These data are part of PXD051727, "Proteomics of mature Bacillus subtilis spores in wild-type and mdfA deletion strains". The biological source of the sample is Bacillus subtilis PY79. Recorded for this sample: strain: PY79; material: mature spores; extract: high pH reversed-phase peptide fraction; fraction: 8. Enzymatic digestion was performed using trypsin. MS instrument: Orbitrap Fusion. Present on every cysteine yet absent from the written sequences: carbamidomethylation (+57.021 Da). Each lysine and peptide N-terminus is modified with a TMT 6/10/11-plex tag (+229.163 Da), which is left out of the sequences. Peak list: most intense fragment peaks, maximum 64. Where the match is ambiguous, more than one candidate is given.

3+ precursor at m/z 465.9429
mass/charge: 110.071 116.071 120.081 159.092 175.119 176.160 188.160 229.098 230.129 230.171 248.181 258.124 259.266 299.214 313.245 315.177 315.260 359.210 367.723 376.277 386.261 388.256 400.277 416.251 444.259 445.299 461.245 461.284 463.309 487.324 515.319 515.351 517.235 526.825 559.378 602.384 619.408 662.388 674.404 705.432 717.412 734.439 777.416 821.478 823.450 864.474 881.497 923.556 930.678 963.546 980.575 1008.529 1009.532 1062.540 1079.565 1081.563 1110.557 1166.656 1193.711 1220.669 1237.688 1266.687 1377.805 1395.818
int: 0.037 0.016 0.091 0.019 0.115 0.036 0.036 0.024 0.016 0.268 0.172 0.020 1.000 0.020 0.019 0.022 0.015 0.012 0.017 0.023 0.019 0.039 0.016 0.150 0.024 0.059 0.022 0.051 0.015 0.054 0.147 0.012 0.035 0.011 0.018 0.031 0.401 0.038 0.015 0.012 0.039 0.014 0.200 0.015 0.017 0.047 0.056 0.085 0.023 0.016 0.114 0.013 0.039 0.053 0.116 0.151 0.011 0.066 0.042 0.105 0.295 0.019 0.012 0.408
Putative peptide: WVFDSKR [0.99]
Modifications: only the fixed ones; Precursor error: -0.5 ppm; Explained intensity: 44%; Backbone bonds with an ion: 5 of 6; Neutral mass: 1394.807 Da
Labelled peaks:
Imm-F	120.081
Imm-W	159.092
y1	175.119
tag ion	230.171
y4-NH3++	359.210
y4++	367.723
a1	388.256
b1	416.251
a2	487.324
b2	515.319
y2-NH3	515.351
y3-NH3	602.384
y3	619.408
b3	662.388
y4-NH3	717.412
y4	734.439
b4	777.416
y5-NH3	864.474
y6-NH3	963.546
y6	980.575
p	1395.818